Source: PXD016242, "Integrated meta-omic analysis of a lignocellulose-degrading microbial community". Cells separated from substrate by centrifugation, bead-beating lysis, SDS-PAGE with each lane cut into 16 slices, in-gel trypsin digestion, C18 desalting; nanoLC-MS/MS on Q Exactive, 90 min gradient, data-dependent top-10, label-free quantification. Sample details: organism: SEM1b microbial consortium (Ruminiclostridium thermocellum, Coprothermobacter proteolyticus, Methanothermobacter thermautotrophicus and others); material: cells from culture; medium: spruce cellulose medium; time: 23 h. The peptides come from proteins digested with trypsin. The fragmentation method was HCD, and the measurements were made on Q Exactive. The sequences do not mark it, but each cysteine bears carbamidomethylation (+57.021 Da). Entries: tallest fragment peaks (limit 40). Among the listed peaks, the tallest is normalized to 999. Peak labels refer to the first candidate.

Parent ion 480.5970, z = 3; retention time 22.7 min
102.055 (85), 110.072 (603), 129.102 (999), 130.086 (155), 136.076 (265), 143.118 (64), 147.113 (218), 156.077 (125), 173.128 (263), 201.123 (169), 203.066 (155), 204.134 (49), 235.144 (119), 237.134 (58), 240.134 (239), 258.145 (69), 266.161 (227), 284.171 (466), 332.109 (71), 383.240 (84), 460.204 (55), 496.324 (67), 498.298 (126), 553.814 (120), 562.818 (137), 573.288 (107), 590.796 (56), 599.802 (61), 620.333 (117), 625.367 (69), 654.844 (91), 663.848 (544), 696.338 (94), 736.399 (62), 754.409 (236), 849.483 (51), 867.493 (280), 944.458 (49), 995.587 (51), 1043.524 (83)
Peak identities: y1 +K at 147.113, y5 at 625.367, y7 +EL at 867.493, y9++ +KE at 562.818, y10++ +D at 620.333, y11++ +S at 663.848, b2 +LS at 201.123, b5 +DKE at 573.288, b9 at 1043.524, b10++ +H at 590.796, y1-H2O at 129.102, y1-NH3 at 130.086, y7-H2O at 849.483, y9-H2O++ at 553.814, y11-H2O++ at 654.844, a2 at 173.128, internal SD at 203.066, internal KE-H2O at 240.134, internal KE at 258.145, internal SDKE at 460.204, E immonium at 102.055, H immonium at 110.072
Top candidate: LSDKEELLDHIK
ID confidence: moderate, 75%
Lower-ranked matches: LSDKELELDHIK, very low, 10%; LSDEKELLDHIK, very low, 10%
Neutral mass: 1438.769 Da